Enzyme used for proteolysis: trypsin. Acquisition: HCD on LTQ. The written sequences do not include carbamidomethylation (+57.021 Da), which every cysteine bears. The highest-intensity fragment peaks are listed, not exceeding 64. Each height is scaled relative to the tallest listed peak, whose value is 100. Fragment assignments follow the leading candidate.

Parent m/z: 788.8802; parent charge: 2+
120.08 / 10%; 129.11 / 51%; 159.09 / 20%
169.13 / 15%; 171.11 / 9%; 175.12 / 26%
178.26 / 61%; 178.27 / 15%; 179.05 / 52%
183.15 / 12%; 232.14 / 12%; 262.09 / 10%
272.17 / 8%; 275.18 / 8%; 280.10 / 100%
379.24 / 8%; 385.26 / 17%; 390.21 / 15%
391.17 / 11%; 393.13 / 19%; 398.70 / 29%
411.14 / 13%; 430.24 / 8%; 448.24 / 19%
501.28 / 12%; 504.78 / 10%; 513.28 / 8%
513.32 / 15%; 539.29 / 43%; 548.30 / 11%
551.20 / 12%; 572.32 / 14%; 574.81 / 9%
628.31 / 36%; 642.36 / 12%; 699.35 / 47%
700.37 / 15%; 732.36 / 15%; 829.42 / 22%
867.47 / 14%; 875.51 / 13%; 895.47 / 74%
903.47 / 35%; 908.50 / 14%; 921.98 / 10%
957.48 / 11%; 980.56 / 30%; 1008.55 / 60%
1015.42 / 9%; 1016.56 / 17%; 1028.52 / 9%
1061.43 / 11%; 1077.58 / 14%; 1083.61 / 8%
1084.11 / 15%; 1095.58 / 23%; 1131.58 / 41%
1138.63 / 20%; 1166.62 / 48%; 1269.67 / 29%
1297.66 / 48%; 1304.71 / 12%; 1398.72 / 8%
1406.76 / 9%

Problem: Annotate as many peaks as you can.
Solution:
  280.10 y2+
  895.47 b8+
  1008.55 b9+
  179.05 y1+
  1297.66 b12+
  1166.62 b11+
  699.35 b6+
  539.29 b10-H2O++
  628.31 b5+
  980.56 a9+
  1269.67 a12+
  398.70 b7++
  1095.58 b10+
  1138.63 a11+
  448.24 b8++
  393.13 y3-H2O+
  1077.58 b10-H2O+
  867.47 a8+
  411.14 y3+
  551.20 y5-H2O+
  548.30 b10++
  391.17 internal SAMT
  504.78 b9++
  262.09 y2-H2O+
  574.81 b11-H2O++
  1398.72 b13+
  513.28 b4+

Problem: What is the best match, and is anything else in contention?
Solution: RQLDDAPVISAMTC
Assignment confidence: 99%

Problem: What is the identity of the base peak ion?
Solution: Ion: y2+. m/z: 280.10. Corresponds to the last 2 residues (TC), charge 1+.

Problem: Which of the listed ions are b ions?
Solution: b4, b5, b6, b7, b8, b9, b10, b11, b12 and b13.

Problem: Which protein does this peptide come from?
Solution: Adenine phosphoribosyltransferase 2 (apt2, Q8KKS1), residues 171 to 184.